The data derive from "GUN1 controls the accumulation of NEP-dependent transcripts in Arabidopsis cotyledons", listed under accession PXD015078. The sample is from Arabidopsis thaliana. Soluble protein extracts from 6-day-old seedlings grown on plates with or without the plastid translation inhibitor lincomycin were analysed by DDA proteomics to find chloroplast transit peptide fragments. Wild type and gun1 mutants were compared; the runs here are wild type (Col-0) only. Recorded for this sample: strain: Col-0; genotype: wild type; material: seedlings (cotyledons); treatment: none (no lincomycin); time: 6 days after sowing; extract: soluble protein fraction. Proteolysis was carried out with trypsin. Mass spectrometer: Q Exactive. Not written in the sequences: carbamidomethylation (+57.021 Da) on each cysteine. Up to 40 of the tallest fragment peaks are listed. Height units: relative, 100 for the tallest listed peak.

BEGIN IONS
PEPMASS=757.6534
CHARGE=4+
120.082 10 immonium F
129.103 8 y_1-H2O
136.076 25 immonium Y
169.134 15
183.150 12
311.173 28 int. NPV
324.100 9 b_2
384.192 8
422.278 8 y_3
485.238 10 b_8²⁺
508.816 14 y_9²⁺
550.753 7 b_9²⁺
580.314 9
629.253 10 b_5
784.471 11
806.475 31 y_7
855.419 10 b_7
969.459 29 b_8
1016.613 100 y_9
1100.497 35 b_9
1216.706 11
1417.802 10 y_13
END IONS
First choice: YCPHALINMISNPVNSTVPIAAEIFKK
Conf.: 0.90
Mods: only the fixed ones
Chemical formula: C137H219N35O38S2
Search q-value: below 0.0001
Order not fixed by the main ion series: Y1-C2, P3-A5, I10-V14, N15-V18, P19-I20, A21-I24, F25-K27